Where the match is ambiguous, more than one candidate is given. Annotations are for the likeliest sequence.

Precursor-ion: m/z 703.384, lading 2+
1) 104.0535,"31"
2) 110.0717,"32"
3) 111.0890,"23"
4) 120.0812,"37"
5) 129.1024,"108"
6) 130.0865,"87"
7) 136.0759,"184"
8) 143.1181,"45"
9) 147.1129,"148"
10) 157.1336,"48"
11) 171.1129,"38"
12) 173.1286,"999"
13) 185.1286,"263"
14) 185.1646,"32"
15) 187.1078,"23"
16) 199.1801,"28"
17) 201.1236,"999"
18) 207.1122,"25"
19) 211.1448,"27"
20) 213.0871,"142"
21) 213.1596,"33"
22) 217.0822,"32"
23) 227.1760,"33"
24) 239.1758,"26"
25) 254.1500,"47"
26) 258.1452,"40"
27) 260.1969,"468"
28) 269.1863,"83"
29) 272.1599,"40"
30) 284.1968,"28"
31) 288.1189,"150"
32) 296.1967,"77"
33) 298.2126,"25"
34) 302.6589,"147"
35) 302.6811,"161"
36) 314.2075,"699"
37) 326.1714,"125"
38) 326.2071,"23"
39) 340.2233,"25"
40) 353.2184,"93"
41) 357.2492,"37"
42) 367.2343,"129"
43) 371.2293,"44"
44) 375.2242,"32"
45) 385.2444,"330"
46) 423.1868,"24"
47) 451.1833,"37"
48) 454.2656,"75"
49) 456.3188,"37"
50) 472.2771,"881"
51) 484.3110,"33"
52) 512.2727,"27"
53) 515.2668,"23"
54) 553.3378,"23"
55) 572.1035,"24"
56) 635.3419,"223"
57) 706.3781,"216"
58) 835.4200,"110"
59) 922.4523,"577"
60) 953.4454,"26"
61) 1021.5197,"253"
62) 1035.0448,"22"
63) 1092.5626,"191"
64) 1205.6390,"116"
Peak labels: 147.1129 [y_1]; 260.1969 [y_2]; 375.2242 [y_3]; 472.2771 [y_4]; 635.3419 [y_5]; 706.3781 [y_6]; 835.4200 [y_7]; 922.4523 [y_8]; 1021.5197 [y_9]; 1092.5626 [y_10]; 1205.6390 [y_11]; 201.1236 [b_2]; 314.2075 [b_3]; 385.2444 [b_4]; 484.3110 [b_5]; 129.1024 [y_1-18]; 130.0865 [y_1-17]; 454.2656 [y_4-18]; 296.1967 [b_3-18]; 367.2343 [b_4-18]; 553.3378 [b_6-18]; 173.1286 [a_2]; 357.2492 [a_4]; 456.3188 [a_5]; 143.1181 [int(AV-28)]; 157.1336 [int(LA-28)]; 171.1129 [int(AV)]; 185.1286 [int(LA)]; 187.1078 [int(VS)]; 199.1801 [int(LL-28)]; 213.0871 [int(PD)]; 217.0822 [int(SE)]; 227.1760 [int(LL)]; 258.1452 [int(AVS)]; 284.1968 [int(LAV)]; 288.1189 [int(SEA)]; 298.2126 [int(LLA)]; 326.1714 [int(PDL)]; 371.2293 [int(LAVS)]; 451.1833 [int(SEAY)]; 136.0759 [Imm-Y]
Call: SLLAVSEAYPDLK
Probability: 99%
Other candidates: none close
Formula: C64H104N14O21 | Bonds covered: 11 of 12 | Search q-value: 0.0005

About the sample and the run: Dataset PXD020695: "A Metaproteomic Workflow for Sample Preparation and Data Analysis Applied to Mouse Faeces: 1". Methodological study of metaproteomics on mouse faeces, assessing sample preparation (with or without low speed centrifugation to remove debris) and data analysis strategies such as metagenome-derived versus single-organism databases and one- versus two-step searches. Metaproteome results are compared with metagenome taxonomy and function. Sample details: organism: mouse gut metagenome; material: faeces. Enzyme: trypsin. Measured on Q Exactive HF (HCD).